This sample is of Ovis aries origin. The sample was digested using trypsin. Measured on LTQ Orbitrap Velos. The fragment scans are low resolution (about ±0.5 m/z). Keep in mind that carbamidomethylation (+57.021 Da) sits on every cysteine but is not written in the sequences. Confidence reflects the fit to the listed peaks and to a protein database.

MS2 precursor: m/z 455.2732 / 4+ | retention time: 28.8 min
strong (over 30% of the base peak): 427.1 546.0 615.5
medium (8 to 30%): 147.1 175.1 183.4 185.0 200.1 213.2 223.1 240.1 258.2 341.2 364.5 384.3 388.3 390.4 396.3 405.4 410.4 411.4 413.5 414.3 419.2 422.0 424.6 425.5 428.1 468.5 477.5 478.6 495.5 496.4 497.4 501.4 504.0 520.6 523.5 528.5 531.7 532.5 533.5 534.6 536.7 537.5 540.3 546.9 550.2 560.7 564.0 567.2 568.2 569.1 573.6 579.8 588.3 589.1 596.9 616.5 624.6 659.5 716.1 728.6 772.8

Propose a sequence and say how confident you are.
* RKVIEQAQHINLLQK [confident]

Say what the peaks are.
147.1 [y1], 384.3 [b3], 388.3 [y3], 413.5 [b7^2], 477.5 [b8^2], 497.4 [b4 or y8^2], 501.4 [y4], 546.0 [b9^2], 596.9 [y10^2], 615.5 [y5], 616.5 [y5 iso1], 659.5 [b11^2], 716.1 [b12^2], 728.6 [y6]